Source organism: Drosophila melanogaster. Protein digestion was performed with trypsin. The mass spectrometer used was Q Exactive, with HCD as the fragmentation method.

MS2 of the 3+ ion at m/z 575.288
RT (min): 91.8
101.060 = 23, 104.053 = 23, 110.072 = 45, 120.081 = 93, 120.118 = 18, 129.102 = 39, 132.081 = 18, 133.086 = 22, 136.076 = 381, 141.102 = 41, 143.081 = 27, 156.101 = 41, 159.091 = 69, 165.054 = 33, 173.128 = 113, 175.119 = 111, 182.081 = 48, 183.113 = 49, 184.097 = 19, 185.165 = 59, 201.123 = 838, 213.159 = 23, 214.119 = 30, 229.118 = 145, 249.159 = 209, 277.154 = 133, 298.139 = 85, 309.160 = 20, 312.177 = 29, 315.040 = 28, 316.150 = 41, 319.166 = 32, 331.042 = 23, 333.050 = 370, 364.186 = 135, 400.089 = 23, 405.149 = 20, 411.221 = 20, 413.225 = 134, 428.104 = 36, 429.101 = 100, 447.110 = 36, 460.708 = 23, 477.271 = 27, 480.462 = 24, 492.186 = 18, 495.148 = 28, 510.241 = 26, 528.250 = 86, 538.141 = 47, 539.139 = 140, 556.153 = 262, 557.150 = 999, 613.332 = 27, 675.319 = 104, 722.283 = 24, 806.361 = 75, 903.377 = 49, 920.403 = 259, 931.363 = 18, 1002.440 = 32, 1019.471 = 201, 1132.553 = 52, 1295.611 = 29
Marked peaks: 175.119 y1, 312.177 y2, 413.225 y3, 528.250 y4, 675.319 y5, 806.361 y6, 920.403 y7, 460.708 y7^2, 1019.471 y8, 510.241 y8^2, 1132.553 y9, 1295.611 y10, 229.118 b2, 316.150 b3, 903.377 y7-NH3, 1002.440 y8-NH3, 298.139 b3-H2O, 411.221 b4-H2O, 201.123 a2, 185.165 int. IV-CO, 213.159 int. IV, 214.119 int. VN, 249.159 int. LY-CO, 277.154 int. LY, 364.186 int. SLY, 477.271 int. LSLY, 104.053 Imm-M, 110.072 Imm-H, 120.081 Imm-F, 136.076 Imm-Y
Candidate peptides:
#1 DLSLYIVNMFDTHR, probability 0.99
Modifications: none
Chemical formula: C77H118N20O23S
Explained intensity: 55%
Bond coverage: 12 of 13
Observed mass: 1722.842 Da